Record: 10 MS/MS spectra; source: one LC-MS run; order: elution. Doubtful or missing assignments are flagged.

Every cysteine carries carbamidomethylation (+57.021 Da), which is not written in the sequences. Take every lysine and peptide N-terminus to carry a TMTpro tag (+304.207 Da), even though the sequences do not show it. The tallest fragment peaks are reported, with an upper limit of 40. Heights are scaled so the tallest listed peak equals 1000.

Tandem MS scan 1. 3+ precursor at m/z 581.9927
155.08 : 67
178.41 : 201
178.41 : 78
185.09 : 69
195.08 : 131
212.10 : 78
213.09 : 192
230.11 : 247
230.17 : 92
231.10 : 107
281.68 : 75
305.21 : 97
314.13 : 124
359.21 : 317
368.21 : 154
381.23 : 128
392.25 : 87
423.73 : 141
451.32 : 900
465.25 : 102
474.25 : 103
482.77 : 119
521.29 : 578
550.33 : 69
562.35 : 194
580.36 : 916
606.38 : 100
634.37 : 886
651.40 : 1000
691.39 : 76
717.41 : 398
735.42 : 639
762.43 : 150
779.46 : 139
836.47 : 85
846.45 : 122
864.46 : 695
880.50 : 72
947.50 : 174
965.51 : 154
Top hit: SELTETQAEK
Certainty: 99%
What each peak is:
155.08 : 67 <n/a>
178.41 : 201 <n/a>
178.41 : 78 <n/a>
185.09 : 69 <n/a>
195.08 : 131 <n/a>
212.10 : 78 <internal TQ-H2O>
213.09 : 192 <internal TE-H2O>
230.11 : 247 <internal TQ>
230.17 : 92 <n/a>
231.10 : 107 <internal TE>
281.68 : 75 <y(2)-H2O++>
305.21 : 97 <whole tag>
314.13 : 124 <n/a>
359.21 : 317 <n/a>
368.21 : 154 <n/a>
381.23 : 128 <y(4)-H2O++>
392.25 : 87 <b(1)>
423.73 : 141 <n/a>
451.32 : 900 <y(1)>
465.25 : 102 <n/a>
474.25 : 103 <n/a>
482.77 : 119 <n/a>
521.29 : 578 <b(2)>
550.33 : 69 <n/a>
562.35 : 194 <y(2)-H2O>
580.36 : 916 <y(2)>
606.38 : 100 <a(3)>
634.37 : 886 <b(3)>
651.40 : 1000 <y(3)>
691.39 : 76 <n/a>
717.41 : 398 <b(4)-H2O>
735.42 : 639 <b(4)>
762.43 : 150 <y(4)-NH3>
779.46 : 139 <y(4)>
836.47 : 85 <a(5)>
846.45 : 122 <b(5)-H2O>
864.46 : 695 <b(5)>
880.50 : 72 <y(5)>
947.50 : 174 <b(6)-H2O>
965.51 : 154 <b(6)>

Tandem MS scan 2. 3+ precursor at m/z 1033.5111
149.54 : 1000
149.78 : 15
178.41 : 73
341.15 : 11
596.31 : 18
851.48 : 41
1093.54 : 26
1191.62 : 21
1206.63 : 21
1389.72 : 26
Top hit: GATTQNSEICSGQAPTPDQPDTSK
Certainty: 60%
What each peak is:
149.54 : 1000 <n/a>
149.78 : 15 <n/a>
178.41 : 73 <n/a>
341.15 : 11 <n/a>
596.31 : 18 <y(8)++>
851.48 : 41 <y(5)>
1093.54 : 26 <b(8)>
1191.62 : 21 <y(8)>
1206.63 : 21 <b(9)>
1389.72 : 26 <y(10)>

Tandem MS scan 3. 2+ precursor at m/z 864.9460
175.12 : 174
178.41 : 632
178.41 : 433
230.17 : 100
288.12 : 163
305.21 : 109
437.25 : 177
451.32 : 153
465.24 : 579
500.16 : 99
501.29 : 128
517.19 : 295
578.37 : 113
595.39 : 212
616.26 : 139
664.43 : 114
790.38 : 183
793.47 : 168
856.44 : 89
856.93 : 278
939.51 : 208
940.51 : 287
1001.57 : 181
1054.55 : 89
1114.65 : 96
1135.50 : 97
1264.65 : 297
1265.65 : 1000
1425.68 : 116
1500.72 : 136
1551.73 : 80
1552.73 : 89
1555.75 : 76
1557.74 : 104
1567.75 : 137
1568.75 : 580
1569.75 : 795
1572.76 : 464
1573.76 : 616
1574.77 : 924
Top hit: CPNNPSCPPLLR
Certainty: 90%
What each peak is:
175.12 : 174 <y(1)>
178.41 : 632 <n/a>
178.41 : 433 <n/a>
230.17 : 100 <n/a>
288.12 : 163 <n/a>
305.21 : 109 <whole tag>
437.25 : 177 <a(1)>
451.32 : 153 <n/a>
465.24 : 579 <b(1)>
500.16 : 99 <n/a>
501.29 : 128 <n/a>
517.19 : 295 <n/a>
578.37 : 113 <y(5)-NH3>
595.39 : 212 <y(5)>
616.26 : 139 <n/a>
664.43 : 114 <n/a>
790.38 : 183 <b(4)>
793.47 : 168 <n/a>
856.44 : 89 <n/a>
856.93 : 278 <n/a>
939.51 : 208 <y(8)>
940.51 : 287 <n/a>
1001.57 : 181 <n/a>
1054.55 : 89 <n/a>
1114.65 : 96 <n/a>
1135.50 : 97 <n/a>
1264.65 : 297 <y(11)>
1265.65 : 1000 <n/a>
1425.68 : 116 <n/a>
1500.72 : 136 <n/a>
1551.73 : 80 <n/a>
1552.73 : 89 <n/a>
1555.75 : 76 <n/a>
1557.74 : 104 <n/a>
1567.75 : 137 <n/a>
1568.75 : 580 <n/a>
1569.75 : 795 <n/a>
1572.76 : 464 <n/a>
1573.76 : 616 <n/a>
1574.77 : 924 <n/a>

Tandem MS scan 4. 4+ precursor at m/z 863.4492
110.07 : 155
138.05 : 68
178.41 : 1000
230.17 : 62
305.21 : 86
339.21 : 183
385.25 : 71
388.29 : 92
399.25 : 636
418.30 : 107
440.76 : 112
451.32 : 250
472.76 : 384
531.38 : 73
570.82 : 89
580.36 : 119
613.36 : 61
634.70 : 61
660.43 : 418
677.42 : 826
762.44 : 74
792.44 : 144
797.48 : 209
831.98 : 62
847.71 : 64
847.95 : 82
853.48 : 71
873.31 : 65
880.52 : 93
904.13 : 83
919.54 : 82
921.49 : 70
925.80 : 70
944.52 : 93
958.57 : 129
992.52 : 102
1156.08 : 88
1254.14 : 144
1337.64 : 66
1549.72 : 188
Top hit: ILEHM[+15.9949]PVSNQKPDTDEAEDPEK
Certainty: 99%
What each peak is:
110.07 : 155 <Imm-H>
138.05 : 68 <n/a>
178.41 : 1000 <n/a>
230.17 : 62 <n/a>
305.21 : 86 <whole tag>
339.21 : 183 <y(3)++>
385.25 : 71 <n/a>
388.29 : 92 <n/a>
399.25 : 636 <b(4)++>
418.30 : 107 <b(1)>
440.76 : 112 <n/a>
451.32 : 250 <y(1)>
472.76 : 384 <b(5)++>
531.38 : 73 <b(2)>
570.82 : 89 <b(7)++>
580.36 : 119 <y(2)>
613.36 : 61 <n/a>
634.70 : 61 <b(11)+++>
660.43 : 418 <b(3)>
677.42 : 826 <y(3)>
762.44 : 74 <internal SNQK>
792.44 : 144 <y(4)>
797.48 : 209 <b(4)>
831.98 : 62 <n/a>
847.71 : 64 <n/a>
847.95 : 82 <n/a>
853.48 : 71 <n/a>
873.31 : 65 <n/a>
880.52 : 93 <b(5)-CH4SO>
904.13 : 83 <n/a>
919.54 : 82 <n/a>
921.49 : 70 <y(5)>
925.80 : 70 <n/a>
944.52 : 93 <b(5)>
958.57 : 129 <internal PVSNQK>
992.52 : 102 <y(6)>
1156.08 : 88 <y(15)++>
1254.14 : 144 <y(17)++>
1337.64 : 66 <y(9)>
1549.72 : 188 <y(11)>

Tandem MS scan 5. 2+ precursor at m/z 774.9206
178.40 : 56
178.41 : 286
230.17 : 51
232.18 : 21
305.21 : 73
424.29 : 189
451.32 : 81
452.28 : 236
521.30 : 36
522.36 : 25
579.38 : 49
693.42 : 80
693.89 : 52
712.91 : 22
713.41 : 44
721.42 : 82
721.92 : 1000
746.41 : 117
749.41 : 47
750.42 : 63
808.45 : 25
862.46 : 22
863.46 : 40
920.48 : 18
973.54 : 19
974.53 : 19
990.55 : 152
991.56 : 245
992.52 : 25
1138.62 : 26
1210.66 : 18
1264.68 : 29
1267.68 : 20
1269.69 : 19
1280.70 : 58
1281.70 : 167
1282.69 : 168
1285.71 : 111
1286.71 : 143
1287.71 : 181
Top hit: YCLDNGAK
Certainty: 90%
What each peak is:
178.40 : 56 <n/a>
178.41 : 286 <n/a>
230.17 : 51 <n/a>
232.18 : 21 <n/a>
305.21 : 73 <whole tag>
424.29 : 189 <n/a>
451.32 : 81 <y(1)>
452.28 : 236 <n/a>
521.30 : 36 <n/a>
522.36 : 25 <y(2)>
579.38 : 49 <y(3)>
693.42 : 80 <y(4)>
693.89 : 52 <n/a>
712.91 : 22 <n/a>
713.41 : 44 <n/a>
721.42 : 82 <n/a>
721.92 : 1000 <n/a>
746.41 : 117 <n/a>
749.41 : 47 <n/a>
750.42 : 63 <n/a>
808.45 : 25 <y(5)>
862.46 : 22 <n/a>
863.46 : 40 <n/a>
920.48 : 18 <n/a>
973.54 : 19 <n/a>
974.53 : 19 <n/a>
990.55 : 152 <n/a>
991.56 : 245 <n/a>
992.52 : 25 <n/a>
1138.62 : 26 <n/a>
1210.66 : 18 <n/a>
1264.68 : 29 <n/a>
1267.68 : 20 <n/a>
1269.69 : 19 <n/a>
1280.70 : 58 <n/a>
1281.70 : 167 <n/a>
1282.69 : 168 <n/a>
1285.71 : 111 <n/a>
1286.71 : 143 <n/a>
1287.71 : 181 <n/a>

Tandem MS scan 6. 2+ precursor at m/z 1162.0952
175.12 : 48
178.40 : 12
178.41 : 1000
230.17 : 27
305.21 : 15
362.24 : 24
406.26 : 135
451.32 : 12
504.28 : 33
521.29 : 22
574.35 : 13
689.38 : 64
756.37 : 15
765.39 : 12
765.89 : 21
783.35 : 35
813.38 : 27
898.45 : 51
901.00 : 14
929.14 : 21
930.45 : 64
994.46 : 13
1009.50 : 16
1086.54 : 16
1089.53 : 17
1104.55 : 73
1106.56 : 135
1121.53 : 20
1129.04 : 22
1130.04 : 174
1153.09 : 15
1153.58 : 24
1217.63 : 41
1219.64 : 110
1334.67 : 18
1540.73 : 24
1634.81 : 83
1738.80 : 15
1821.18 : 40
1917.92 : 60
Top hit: TPADGGSVDLPPVGHDELSR
Certainty: 99%
What each peak is:
175.12 : 48 <y(1)>
178.40 : 12 <n/a>
178.41 : 1000 <n/a>
230.17 : 27 <n/a>
305.21 : 15 <whole tag>
362.24 : 24 <n/a>
406.26 : 135 <b(1)>
451.32 : 12 <n/a>
504.28 : 33 <y(4)>
521.29 : 22 <n/a>
574.35 : 13 <b(3)>
689.38 : 64 <b(4)>
756.37 : 15 <y(6)>
765.39 : 12 <n/a>
765.89 : 21 <n/a>
783.35 : 35 <n/a>
813.38 : 27 <y(7)>
898.45 : 51 <n/a>
901.00 : 14 <n/a>
929.14 : 21 <n/a>
930.45 : 64 <n/a>
994.46 : 13 <n/a>
1009.50 : 16 <y(9)>
1086.54 : 16 <b(9)-H2O>
1089.53 : 17 <y(10)-NH3>
1104.55 : 73 <b(9)>
1106.56 : 135 <y(10)>
1121.53 : 20 <n/a>
1129.04 : 22 <n/a>
1130.04 : 174 <n/a>
1153.09 : 15 <parent-H2O++>
1153.58 : 24 <parent-NH3++>
1217.63 : 41 <b(10)>
1219.64 : 110 <y(11)>
1334.67 : 18 <y(12)>
1540.73 : 24 <n/a>
1634.81 : 83 <y(16)>
1738.80 : 15 <n/a>
1821.18 : 40 <n/a>
1917.92 : 60 <y(19)>

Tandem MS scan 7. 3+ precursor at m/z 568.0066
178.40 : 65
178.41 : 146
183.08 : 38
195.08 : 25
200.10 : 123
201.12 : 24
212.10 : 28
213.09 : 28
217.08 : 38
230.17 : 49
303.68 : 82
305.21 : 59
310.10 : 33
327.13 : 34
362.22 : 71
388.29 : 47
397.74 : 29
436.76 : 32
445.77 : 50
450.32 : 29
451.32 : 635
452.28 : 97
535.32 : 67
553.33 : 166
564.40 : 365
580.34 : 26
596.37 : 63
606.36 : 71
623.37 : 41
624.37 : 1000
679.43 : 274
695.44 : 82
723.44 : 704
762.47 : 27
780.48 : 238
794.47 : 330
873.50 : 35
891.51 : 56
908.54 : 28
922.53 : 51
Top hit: FTAVAQTDLK
Certainty: 99%
What each peak is:
178.40 : 65 <n/a>
178.41 : 146 <n/a>
183.08 : 38 <n/a>
195.08 : 25 <n/a>
200.10 : 123 <internal AQ>
201.12 : 24 <n/a>
212.10 : 28 <n/a>
213.09 : 28 <n/a>
217.08 : 38 <internal TD>
230.17 : 49 <n/a>
303.68 : 82 <n/a>
305.21 : 59 <whole tag>
310.10 : 33 <n/a>
327.13 : 34 <n/a>
362.22 : 71 <n/a>
388.29 : 47 <n/a>
397.74 : 29 <n/a>
436.76 : 32 <n/a>
445.77 : 50 <y(5)-H2O++>
450.32 : 29 <n/a>
451.32 : 635 <y(1)>
452.28 : 97 <b(1)>
535.32 : 67 <b(2)-H2O>
553.33 : 166 <b(2)>
564.40 : 365 <y(2)>
580.34 : 26 <n/a>
596.37 : 63 <a(3)>
606.36 : 71 <b(3)-H2O>
623.37 : 41 <n/a>
624.37 : 1000 <b(3)>
679.43 : 274 <y(3)>
695.44 : 82 <a(4)>
723.44 : 704 <b(4)>
762.47 : 27 <y(4)-H2O>
780.48 : 238 <y(4)>
794.47 : 330 <b(5)>
873.50 : 35 <n/a>
891.51 : 56 <y(5)-NH3>
908.54 : 28 <y(5)>
922.53 : 51 <b(6)>

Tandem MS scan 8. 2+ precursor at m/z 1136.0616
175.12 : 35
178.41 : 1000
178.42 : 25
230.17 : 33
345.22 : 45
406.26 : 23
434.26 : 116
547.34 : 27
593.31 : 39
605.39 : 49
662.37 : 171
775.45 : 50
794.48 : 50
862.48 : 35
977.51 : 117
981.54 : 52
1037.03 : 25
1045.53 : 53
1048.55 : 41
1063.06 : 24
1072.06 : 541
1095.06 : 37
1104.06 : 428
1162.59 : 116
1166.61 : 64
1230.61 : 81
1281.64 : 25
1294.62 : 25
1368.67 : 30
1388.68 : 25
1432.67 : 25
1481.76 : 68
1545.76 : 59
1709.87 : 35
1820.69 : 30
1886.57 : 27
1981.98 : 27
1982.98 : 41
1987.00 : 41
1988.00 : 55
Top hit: ELDLSDANPEVTM[+15.9949]TM[+15.9949]LR
Certainty: 99%
What each peak is:
175.12 : 35 <y(1)>
178.41 : 1000 <n/a>
178.42 : 25 <n/a>
230.17 : 33 <n/a>
345.22 : 45 <n/a>
406.26 : 23 <a(1)>
434.26 : 116 <b(1)>
547.34 : 27 <b(2)>
593.31 : 39 <n/a>
605.39 : 49 <n/a>
662.37 : 171 <b(3)>
775.45 : 50 <b(4)>
794.48 : 50 <n/a>
862.48 : 35 <b(5)>
977.51 : 117 <b(6)>
981.54 : 52 <n/a>
1037.03 : 25 <n/a>
1045.53 : 53 <y(9)-CH4SO>
1048.55 : 41 <b(7)>
1063.06 : 24 <n/a>
1072.06 : 541 <n/a>
1095.06 : 37 <n/a>
1104.06 : 428 <parent-CH4SO++>
1162.59 : 116 <b(8)>
1166.61 : 64 <n/a>
1230.61 : 81 <y(11)-CH4SO>
1281.64 : 25 <n/a>
1294.62 : 25 <y(11)>
1368.67 : 30 <n/a>
1388.68 : 25 <b(10)>
1432.67 : 25 <y(13)-CH4SO>
1481.76 : 68 <n/a>
1545.76 : 59 <y(14)-CH4SO>
1709.87 : 35 <n/a>
1820.69 : 30 <n/a>
1886.57 : 27 <n/a>
1981.98 : 27 <n/a>
1982.98 : 41 <n/a>
1987.00 : 41 <n/a>
1988.00 : 55 <n/a>

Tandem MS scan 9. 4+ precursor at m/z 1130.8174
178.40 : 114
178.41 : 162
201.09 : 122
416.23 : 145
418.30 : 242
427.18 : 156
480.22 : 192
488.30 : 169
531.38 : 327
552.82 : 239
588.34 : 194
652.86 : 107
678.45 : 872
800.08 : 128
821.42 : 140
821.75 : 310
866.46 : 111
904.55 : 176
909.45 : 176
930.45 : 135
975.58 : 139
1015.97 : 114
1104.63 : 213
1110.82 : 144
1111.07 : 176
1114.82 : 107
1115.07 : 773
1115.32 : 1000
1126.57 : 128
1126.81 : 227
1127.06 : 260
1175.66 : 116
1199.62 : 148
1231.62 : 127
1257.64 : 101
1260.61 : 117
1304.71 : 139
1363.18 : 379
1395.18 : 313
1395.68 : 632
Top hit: LLFPEAEAEAENLPDDKPQQPTRPQEQSTGDTM[+15.9949]GR
Certainty: 90%
What each peak is:
178.40 : 114 <n/a>
178.41 : 162 <n/a>
201.09 : 122 <n/a>
416.23 : 145 <y(4)-CH4SO>
418.30 : 242 <b(1)>
427.18 : 156 <internal PEAE>
480.22 : 192 <y(4)>
488.30 : 169 <n/a>
531.38 : 327 <b(2)>
552.82 : 239 <n/a>
588.34 : 194 <n/a>
652.86 : 107 <n/a>
678.45 : 872 <b(3)>
800.08 : 128 <n/a>
821.42 : 140 <y(19)+++>
821.75 : 310 <y(19)+++ iso1>
866.46 : 111 <n/a>
904.55 : 176 <b(5)>
909.45 : 176 <n/a>
930.45 : 135 <y(22)+++>
975.58 : 139 <b(6)>
1015.97 : 114 <n/a>
1104.63 : 213 <b(7)>
1110.82 : 144 <n/a>
1111.07 : 176 <n/a>
1114.82 : 107 <parent-CH4SO++++>
1115.07 : 773 <n/a>
1115.32 : 1000 <n/a>
1126.57 : 128 <parent-NH3++++>
1126.81 : 227 <parent-NH3++++ iso1>
1127.06 : 260 <parent-NH3++++ iso2>
1175.66 : 116 <b(8)>
1199.62 : 148 <y(19)-CH4SO++>
1231.62 : 127 <y(19)++>
1257.64 : 101 <n/a>
1260.61 : 117 <n/a>
1304.71 : 139 <b(9)>
1363.18 : 379 <y(22)-CH4SO++>
1395.18 : 313 <y(22)++>
1395.68 : 632 <y(22)++ iso1>

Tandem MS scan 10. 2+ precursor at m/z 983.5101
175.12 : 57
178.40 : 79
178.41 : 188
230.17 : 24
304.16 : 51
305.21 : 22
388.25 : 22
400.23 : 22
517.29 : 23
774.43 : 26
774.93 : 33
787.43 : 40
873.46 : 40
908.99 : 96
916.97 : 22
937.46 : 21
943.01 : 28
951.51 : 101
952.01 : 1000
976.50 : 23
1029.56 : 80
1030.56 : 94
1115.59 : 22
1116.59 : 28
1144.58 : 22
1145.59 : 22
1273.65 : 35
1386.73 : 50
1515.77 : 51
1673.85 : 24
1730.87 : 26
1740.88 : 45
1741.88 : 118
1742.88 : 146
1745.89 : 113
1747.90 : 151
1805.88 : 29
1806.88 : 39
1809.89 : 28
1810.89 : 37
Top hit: M[+15.9949]ELQDLELQLEER
Certainty: 90%
What each peak is:
175.12 : 57 <y(1)>
178.40 : 79 <n/a>
178.41 : 188 <n/a>
230.17 : 24 <n/a>
304.16 : 51 <y(2)>
305.21 : 22 <whole tag>
388.25 : 22 <n/a>
400.23 : 22 <n/a>
517.29 : 23 <b(2)-CH4SO>
774.43 : 26 <n/a>
774.93 : 33 <n/a>
787.43 : 40 <y(6)>
873.46 : 40 <b(5)-CH4SO>
908.99 : 96 <n/a>
916.97 : 22 <n/a>
937.46 : 21 <b(5)>
943.01 : 28 <n/a>
951.51 : 101 <parent-CH4SO++>
952.01 : 1000 <n/a>
976.50 : 23 <n/a>
1029.56 : 80 <y(8)>
1030.56 : 94 <y(8) iso1>
1115.59 : 22 <b(7)-CH4SO>
1116.59 : 28 <b(7)-CH4SO iso1>
1144.58 : 22 <y(9)>
1145.59 : 22 <y(9) iso1>
1273.65 : 35 <n/a>
1386.73 : 50 <n/a>
1515.77 : 51 <n/a>
1673.85 : 24 <n/a>
1730.87 : 26 <n/a>
1740.88 : 45 <n/a>
1741.88 : 118 <n/a>
1742.88 : 146 <n/a>
1745.89 : 113 <n/a>
1747.90 : 151 <n/a>
1805.88 : 29 <n/a>
1806.88 : 39 <n/a>
1809.89 : 28 <n/a>
1810.89 : 37 <n/a>

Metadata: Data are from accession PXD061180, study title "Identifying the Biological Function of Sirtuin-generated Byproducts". The sample was obtained from Homo sapiens. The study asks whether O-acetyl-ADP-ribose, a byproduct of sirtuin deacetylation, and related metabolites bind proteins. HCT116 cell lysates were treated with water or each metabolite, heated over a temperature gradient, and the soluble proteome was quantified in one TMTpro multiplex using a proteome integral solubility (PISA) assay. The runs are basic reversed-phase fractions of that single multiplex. Recorded for this sample: strain: HCT116; material: cell lysate; extract: soluble fraction after 48-58 °C heat gradient; multiplexed treatments: water control, O-acetyl-ADP-ribose, ADP-ribose, nicotinamide, NAD, AMP (1 mM each). Protease for the digest: trypsin. Mass spectrometer: Orbitrap Fusion Lumos. Fragmentation method: HCD.